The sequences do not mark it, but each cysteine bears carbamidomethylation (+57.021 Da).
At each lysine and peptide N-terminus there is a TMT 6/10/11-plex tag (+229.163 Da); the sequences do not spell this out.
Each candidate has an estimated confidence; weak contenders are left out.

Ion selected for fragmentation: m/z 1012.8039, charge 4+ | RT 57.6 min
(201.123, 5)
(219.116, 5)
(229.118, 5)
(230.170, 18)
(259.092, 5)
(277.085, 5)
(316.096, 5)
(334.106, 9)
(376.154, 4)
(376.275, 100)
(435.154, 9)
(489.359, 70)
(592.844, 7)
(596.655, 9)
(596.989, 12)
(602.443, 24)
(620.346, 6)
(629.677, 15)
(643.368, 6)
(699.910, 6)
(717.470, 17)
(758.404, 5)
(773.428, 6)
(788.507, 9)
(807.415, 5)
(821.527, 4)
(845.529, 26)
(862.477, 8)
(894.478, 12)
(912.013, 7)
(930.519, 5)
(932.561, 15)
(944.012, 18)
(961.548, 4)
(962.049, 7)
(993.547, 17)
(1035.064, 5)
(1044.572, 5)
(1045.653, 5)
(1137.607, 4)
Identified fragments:
376.275: y1
489.359: y2
602.443: y3
717.470: y4
788.507: y5
845.529: y6
932.561: y7
1045.653: y8
821.527: b3
592.844: b6++
643.368: b7++
699.910: b8++
773.428: b9++
894.478: b12++
596.655: b12+++
944.012: b13++
629.677: b13+++
993.547: b14++
758.404: b17+++
807.415: b18+++
1035.064: b15-H2O++
201.123: int(VT)
229.118: int(VE)
259.092: int(EE)
277.085: int(EM(ox))
316.096: int(GEM(ox)-H2O)
334.106: int(GEM(ox))
376.154: int(EM(ox)V)
435.154: int(TGEM(ox))
230.170: cleaved tag
596.989: b12+++ isotope
Best hit: SKFPEHTIM(ox)AGNVVTGEM(ox)VEELILSGADIIK [99%]
Molecular formula: C171[13C]12H302N39[15N]3O55S2 | Calculated monoisotopic mass: 4047.1881 Da | Protein: GMP reductase 1 (Gmpr, Q9DCZ1) | Order taken from the database: S1-F3, P4-H6, A10-N12, T15-E17, V19-I23

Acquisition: Material from Mus musculus was analysed. The proteins had been digested by trypsin. Acquisition: HCD on Q Exactive.